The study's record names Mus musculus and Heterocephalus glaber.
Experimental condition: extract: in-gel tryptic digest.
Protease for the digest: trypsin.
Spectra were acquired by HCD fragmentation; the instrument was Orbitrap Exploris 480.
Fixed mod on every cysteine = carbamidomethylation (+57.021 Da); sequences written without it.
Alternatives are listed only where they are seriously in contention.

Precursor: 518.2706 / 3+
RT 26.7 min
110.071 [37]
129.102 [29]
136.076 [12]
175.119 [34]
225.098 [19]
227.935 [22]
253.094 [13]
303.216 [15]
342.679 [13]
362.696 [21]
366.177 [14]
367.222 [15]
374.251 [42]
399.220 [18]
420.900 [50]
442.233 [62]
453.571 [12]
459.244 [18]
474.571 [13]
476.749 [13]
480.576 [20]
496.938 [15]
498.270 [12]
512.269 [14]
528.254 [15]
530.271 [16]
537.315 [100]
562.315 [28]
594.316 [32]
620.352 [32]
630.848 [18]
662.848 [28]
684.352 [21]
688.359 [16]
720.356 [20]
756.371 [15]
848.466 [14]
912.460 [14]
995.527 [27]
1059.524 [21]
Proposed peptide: LDHKFDLM(+15.99)YAKR [99%]
Modifications: oxidation on M8
Calculated monoisotopic mass: 1551.7868 Da
Intensity explained: 81%
Cleavages seen: 11 of 11
Measured neutral mass: 1551.790 Da
Residues whose order the peaks leave open: none
Peak labels:
ion	m/z
y4	537.32
y10+++	442.23
y3	374.25
immonium H	110.07
y1	175.12
y9++	594.32
y5-CH4SO	620.35
y9-CH4SO++	562.32
y10++	662.85
y8-CH4SO	995.53
y8	1059.52
y5	684.35
y11+++	480.58
y11++	720.36
int. DH-CO	225.10
y10-CH4SO++	630.85
y6++	399.22
y11-CH4SO++	688.36
y8++	530.27
int. DHKF	528.25
parent-CH4SO+++	496.94
y2	303.22
b6	756.37
y6-CH4SO++	367.22
y7	912.46
parent-H2O+++	512.27
b3	366.18
y7-CH4SO	848.47
y5++	342.68
int. DH	253.09
y8-CH4SO++	498.27
immonium Y	136.08